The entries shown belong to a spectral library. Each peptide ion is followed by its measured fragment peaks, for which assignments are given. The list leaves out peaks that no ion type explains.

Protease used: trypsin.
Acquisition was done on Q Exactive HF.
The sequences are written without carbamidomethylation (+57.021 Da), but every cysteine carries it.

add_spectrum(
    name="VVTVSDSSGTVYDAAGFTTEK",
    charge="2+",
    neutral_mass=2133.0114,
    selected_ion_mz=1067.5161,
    x=np.array([136.075, 171.149, 173.128, 199.144, 201.123, 282.180, 300.192, 381.248, 478.249, 625.313, 682.338, 824.415, 939.439, 1102.497, 1201.565, 1359.636, 1491.694, 1533.707, 1735.752]),
    intensity=np.array([15, 15, 26, 53, 27, 56, 44, 26, 19, 18, 56, 21, 46, 100, 21, 27, 19, 20, 53]),
    assignment=["imm(Y)", "a2", "internal-VT-CO", "b2", "internal-VT", "b3-H2O", "b3", "b4-H2O", "y4", "y5", "y6", "y8", "y9", "y10", "y11", "y13", "b16-H2O", "y15", "y17"]
)
Certainty: 99%

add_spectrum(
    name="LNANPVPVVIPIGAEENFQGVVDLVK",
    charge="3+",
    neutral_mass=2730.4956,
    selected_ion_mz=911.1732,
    x=np.array([120.081, 129.102, 130.086, 147.113, 169.134, 183.149, 186.087, 197.128, 211.144, 228.134, 246.181, 268.165, 294.180, 296.197, 299.172, 311.171, 339.203, 359.265, 393.250, 396.189, 409.280, 413.214, 468.246, 474.293, 492.319, 493.240, 506.331, 510.266, 573.360, 581.337, 592.308, 597.287, 605.400, 609.335, 729.449, 805.456, 840.485, 849.443, 857.510, 857.954, 887.495, 904.523, 1004.574, 1017.610, 1118.621, 1247.660, 1376.699, 1504.759, 1714.908]),
    intensity=np.array([36, 12, 25, 50, 33, 48, 12, 40, 31, 39, 25, 55, 8, 100, 20, 12, 24, 23, 8, 10, 44, 41, 28, 54, 7, 25, 9, 7, 47, 8, 58, 12, 13, 77, 77, 31, 31, 10, 38, 60, 10, 50, 45, 45, 35, 34, 10, 35, 54]),
    assignment=["imm(F)", "y1-H2O", "y1-NH3", "y1", "internal-PV-CO", "internal-IP-CO", "internal-NA", "internal-PV", "internal-IP", "b2", "y2", "internal-PIG", "internal-PVP", "internal-VPV", "b3", "internal-NPV", "internal-PIGA", "y3", "internal-PVPV", "b4-NH3", "internal-PVVI", "b4", "internal-PIGAE", "y4", "internal-PVPVV", "b5-NH3", "internal-PVVIP", "b5", "y5", "a6", "b6-NH3", "internal-PIGAEE", "internal-PVPVVI", "b6", "y7", "b8", "y8-NH3", "y16-NH3^2", "y8", "y16^2", "b9-NH3", "b9", "y9", "b10", "y10", "y11", "y12", "y14", "y16"]
)
Certainty: 99%